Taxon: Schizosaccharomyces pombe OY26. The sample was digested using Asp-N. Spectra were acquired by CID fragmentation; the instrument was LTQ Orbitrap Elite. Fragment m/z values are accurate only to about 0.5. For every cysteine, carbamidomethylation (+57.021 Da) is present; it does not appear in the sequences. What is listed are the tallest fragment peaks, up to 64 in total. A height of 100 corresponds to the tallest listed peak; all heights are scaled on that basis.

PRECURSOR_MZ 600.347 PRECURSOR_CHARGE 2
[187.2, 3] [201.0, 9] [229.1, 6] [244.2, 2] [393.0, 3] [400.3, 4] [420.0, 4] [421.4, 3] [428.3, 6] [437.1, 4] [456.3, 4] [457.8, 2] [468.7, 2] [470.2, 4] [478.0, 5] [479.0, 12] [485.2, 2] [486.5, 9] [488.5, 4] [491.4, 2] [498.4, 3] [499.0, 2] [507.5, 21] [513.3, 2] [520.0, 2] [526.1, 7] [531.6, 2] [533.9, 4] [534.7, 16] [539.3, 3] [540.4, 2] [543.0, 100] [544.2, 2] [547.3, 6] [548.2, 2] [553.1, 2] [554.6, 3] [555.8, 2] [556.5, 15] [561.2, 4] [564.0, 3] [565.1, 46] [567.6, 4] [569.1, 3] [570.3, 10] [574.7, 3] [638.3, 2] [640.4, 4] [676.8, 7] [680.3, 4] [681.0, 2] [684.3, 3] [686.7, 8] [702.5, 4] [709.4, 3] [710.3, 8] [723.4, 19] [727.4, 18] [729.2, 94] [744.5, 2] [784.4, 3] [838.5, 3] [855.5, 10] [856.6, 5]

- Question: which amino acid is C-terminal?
  Alanine, written A.

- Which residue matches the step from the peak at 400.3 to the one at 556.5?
  For a gap of 156.2, the match is arginine (R), with residue mass 156.1.

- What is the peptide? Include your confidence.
  DLVKSTRRPGA - 0.99

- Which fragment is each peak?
  y3 244.2, y4 400.3, y5 556.5, y7 744.5, y9(2+) 486.5, y10(2+) 543.0, b2 229.1, b4 456.3, b8(2+) 479.0, y5-17 539.3, y7-17 727.4, y8-17 855.5, a2 201.0, y8-17 13C 856.6

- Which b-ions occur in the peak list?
  b2, b4 and b8.

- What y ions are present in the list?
  y3, y4, y5, y7, y9 and y10.

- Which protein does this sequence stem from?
  Bifunctional purine biosynthetic protein ADE1 (ade1, P20772), residues 458 to 468.

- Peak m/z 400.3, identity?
  You are looking at y4 at m/z 400.3, which corresponds to the last 4 residues (RPGA), charge 1+.